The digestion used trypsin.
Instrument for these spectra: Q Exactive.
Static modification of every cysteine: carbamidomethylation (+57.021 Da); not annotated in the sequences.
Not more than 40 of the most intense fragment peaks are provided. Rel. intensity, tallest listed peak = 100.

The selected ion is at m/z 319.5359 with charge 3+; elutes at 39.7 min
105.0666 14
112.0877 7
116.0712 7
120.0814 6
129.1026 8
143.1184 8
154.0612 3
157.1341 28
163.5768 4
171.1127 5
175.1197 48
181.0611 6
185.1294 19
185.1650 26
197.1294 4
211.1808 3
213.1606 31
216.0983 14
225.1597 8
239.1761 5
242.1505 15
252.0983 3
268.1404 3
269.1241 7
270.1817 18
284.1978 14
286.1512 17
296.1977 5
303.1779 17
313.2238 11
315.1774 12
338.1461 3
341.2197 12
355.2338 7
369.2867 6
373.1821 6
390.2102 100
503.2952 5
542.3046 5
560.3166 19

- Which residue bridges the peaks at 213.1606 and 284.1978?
  Gap: 71.0372 | Match: alanine (A) | Residue mass: 71.0371

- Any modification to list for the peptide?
  No modifications to list.

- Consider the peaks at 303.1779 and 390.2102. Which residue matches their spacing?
  Subtraction gives 87.0323, which matches the residue mass of serine (S) (87.0320).

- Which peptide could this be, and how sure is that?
  1. VLAIGISQR (very strong)

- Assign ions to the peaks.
  175.1197: y1, 303.1779: y2, 390.2102: y3, 503.2952: y4, 560.3166: y5, 213.1606: b2, 284.1978: b3, 286.1512: y2-NH3, 373.1821: y3-NH3, 542.3046: y5-H2O, 185.1650: a2, 143.1184: internal IG-CO, 157.1341: internal LA-CO, 171.1127: internal IG, 185.1294: internal LA, 216.0983: internal SQ, 242.1505: internal AIG, 355.2338: internal LAIG, 112.0877: imm(R-NH3)